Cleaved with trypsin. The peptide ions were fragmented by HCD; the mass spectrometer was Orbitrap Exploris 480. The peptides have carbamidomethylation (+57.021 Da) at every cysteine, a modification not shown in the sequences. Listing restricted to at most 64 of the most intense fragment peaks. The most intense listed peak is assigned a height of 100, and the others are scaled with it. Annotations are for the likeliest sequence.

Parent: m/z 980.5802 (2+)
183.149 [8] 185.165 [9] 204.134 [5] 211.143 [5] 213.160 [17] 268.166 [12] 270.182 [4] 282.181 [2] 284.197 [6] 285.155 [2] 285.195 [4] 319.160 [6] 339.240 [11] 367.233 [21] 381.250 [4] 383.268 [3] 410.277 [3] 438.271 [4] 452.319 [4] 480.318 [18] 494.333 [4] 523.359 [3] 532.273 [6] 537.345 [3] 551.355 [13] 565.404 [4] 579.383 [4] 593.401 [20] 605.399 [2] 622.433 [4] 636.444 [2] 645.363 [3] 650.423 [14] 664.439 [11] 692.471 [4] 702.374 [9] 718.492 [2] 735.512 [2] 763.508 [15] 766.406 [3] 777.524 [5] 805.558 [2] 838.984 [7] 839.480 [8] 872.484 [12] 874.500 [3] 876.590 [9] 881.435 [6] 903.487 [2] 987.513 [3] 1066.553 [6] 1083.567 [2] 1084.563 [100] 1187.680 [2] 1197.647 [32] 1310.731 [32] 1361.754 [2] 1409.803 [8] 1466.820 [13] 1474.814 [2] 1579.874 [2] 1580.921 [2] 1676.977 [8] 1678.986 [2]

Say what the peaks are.
204.134 y2 +GK; 319.160 y3 +D; 532.273 y5 +NV; 702.374 y7 +GL; 872.484 y9 +GL; 987.513 y10 +N[+0.9840]; 1084.563 y11 +P; 1197.647 y12 +L; 1310.731 y13 +L; 1409.803 y14 +V; 1466.820 y15 +G; 838.984 y17^2 +PL; 874.500 y18^2 +A; 213.160 b2 +VL; 284.197 b3 +A; 381.250 b4 +P; 494.333 b5 +L; 551.355 b6 +G; 650.423 b7 +V; 763.508 b8 +L; 876.590 b9 +L; 1066.553 y11-H2O; 185.165 a2; 523.359 a6; 735.512 a8; 183.149 int PL-CO; 211.143 int PL; 268.166 int PLG; 270.182 int LGV; 282.181 int LAP; 285.155 int GLN; 367.233 int PLGV; 383.268 int LGVL; 480.318 int PLGVL; 593.401 int PLGVLL; 839.480 y17^2 isotope

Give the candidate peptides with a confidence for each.
  VLAPLGVLLPN[+0.9840]GLGLNVDGK	very strong, 99%

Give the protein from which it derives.
Invasion associated protein (RL1020, Q1MKI8, Rhizobium johnstonii), residues 138 to 157 (shared; other genes: 16).

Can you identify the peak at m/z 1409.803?
Peak m/z 1409.803 -> y14: the last 14 residues (VLLPNGLGLNVDGK), charge 1+.

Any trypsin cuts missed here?
Missed cleavages: none.